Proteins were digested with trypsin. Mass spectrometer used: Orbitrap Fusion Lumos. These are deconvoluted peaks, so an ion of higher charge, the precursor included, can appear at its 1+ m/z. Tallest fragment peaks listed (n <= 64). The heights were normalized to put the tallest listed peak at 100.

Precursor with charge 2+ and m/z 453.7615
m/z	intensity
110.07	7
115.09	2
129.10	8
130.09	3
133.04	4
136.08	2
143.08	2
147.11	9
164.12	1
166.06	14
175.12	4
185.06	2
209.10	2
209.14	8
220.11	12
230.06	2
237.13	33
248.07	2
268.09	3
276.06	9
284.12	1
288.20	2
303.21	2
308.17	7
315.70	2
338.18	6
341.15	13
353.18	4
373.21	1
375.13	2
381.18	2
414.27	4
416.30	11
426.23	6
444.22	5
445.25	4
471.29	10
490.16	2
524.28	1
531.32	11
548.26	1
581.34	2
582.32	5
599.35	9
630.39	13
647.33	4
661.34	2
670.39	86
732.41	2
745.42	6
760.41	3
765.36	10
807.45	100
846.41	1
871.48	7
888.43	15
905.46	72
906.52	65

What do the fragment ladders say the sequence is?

Since the precursor at m/z 453.7615 has charge 2+, its neutral mass is 905.508 Da.

The y-ion series, read from the C-terminus, with a start of 19.018 (water plus a proton):
y1 147.11: +128.09 = K
y? 414.27: +267.16 = residues not identified by this step
y? 471.29: +57.02 = G
y? 599.35: +128.06 = Q
y? 670.39: +71.04 = A
y? 807.45: +137.06 = H
What is left from the last y ion to MH+: 99.07 = V

b ions: N-terminus first, starting mass one proton (1.007):
b2 237.13: +236.12 = possibly H + V (order not shown)
b3 308.17: +71.04 = A
b? 647.33: +339.16 = residues not identified by this step
b? 760.41: +113.08 = L/I
The gap from the last b ion to the whole peptide (MH+, less water) is 128.10, which corresponds to K

Between the cleavages of b 647.33 and y 414.27, by the precursor mass: 154.08 = possibly G + P (order not shown)

That gives VHAQG<gap 154.08>LK; these steps do not settle the rest. Read L as L or I.

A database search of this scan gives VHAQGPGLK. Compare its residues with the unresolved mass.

Gap 154.08 -> PG (154.074)
Its calculated mass is 905.508 Da, and the precursor gives 905.508.

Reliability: 99%
Peak annotations: 110.07 imm(H), 129.10 y1-H2O, 130.09 y1-NH3, 147.11 y1, 209.10 int(HA), 209.14 a2, 237.13 b2, 308.17 b3, 414.27 y4, 445.25 parent-NH3 2+, 471.29 y5, 582.32 y6-NH3, 599.35 y6, 647.33 b7, 670.39 y7, 732.41 a8, 760.41 b8, 807.45 y8, 906.52 parent